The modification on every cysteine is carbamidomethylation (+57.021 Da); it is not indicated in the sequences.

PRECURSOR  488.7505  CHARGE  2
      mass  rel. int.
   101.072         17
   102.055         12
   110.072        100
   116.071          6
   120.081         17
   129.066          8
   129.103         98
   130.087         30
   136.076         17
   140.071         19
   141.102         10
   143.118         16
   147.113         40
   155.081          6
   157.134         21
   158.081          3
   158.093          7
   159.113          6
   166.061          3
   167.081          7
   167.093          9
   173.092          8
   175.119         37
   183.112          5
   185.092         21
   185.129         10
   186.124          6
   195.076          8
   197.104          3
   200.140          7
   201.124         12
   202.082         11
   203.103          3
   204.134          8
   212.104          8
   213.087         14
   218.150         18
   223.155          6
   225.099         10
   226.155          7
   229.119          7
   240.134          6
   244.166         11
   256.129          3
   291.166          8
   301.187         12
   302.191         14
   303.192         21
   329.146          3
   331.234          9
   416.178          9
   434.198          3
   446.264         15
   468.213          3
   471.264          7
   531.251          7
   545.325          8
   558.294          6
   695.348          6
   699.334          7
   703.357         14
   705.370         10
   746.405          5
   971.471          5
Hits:
1. ETSNVDIAK: 99%
Modifications: none | Error: -0.9 ppm | Matched intensity: 33% | Bond coverage: 6 of 8 | Protein: Disulfide isomerase (NCU06344, Q7S9W2) | Neutral mass: 975.486 Da | Order not shown by the fragments: E1-T2, S3-N4
Peak labels: 102.055 = a1 | 129.103 = y1-H2O | 130.087 = y1-NH3 | 147.113 = y1 | 200.140 = y2-H2O | 201.124 = y2-NH3 | 203.103 = a2 | 213.087 = b2-H2O | 218.150 = y2 | 329.146 = internal-NVD | 331.234 = y3 | 416.178 = internal-SNVD | 446.264 = y4 | 545.325 = y5 | 746.405 = y7

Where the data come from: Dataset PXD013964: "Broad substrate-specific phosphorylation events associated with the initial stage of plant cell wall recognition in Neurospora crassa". The specimen is from Neurospora crassa. Proteins were proteolysed with trypsin. MS/MS acquired on Q Exactive.